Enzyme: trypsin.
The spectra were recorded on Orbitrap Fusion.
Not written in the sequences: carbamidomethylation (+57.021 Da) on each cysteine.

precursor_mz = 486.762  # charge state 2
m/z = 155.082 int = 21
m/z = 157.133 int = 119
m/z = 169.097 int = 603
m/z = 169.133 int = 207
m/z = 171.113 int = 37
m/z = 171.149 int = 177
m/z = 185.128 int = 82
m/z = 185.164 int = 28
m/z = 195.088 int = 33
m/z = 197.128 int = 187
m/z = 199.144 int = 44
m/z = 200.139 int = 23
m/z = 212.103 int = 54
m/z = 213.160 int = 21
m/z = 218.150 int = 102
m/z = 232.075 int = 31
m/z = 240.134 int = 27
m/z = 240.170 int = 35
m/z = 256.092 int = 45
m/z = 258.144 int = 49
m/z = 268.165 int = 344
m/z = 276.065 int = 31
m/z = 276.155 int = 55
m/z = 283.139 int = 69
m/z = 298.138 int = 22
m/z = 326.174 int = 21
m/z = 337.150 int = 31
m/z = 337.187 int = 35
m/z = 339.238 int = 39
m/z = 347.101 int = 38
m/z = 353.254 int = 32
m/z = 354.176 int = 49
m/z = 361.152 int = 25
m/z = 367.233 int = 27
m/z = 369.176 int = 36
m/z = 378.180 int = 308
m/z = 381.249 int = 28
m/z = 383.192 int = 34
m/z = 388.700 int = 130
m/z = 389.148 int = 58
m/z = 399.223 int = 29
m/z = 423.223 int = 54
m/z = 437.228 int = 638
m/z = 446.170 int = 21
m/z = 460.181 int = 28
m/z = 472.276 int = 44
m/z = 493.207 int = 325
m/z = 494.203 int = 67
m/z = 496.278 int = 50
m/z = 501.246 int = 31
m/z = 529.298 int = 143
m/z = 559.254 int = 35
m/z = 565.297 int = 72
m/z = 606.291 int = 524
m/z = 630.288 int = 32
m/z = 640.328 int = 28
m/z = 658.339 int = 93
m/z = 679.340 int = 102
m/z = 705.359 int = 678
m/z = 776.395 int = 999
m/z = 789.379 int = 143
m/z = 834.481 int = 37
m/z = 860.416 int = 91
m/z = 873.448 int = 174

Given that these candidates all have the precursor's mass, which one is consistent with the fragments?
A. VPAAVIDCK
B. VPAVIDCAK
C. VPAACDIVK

B. Matched b and y ions stand at 7 for A, 12 for B and 7 for C.

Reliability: high, 99%
Fragment assignments:
int(PA): 169.097
a2: 169.133
int(AV): 171.113
int(VI-CO): 185.164
b2: 197.128
y2-H2O: 200.139
int(VI): 213.160
y2: 218.150
int(CA): 232.075
a3: 240.170
b3: 268.165
int(DC): 276.065
a4: 339.238
int(DCA): 347.101
y3-NH3: 361.152
b4: 367.233
y3: 378.180
int(PAVI): 381.249
y7(2+): 388.700
int(IDC): 389.148
int(AVID): 399.223
y8(2+): 437.228
y4: 493.207
int(PAVID): 496.278
y5: 606.291
y6: 705.359
y7: 776.395
y8: 873.448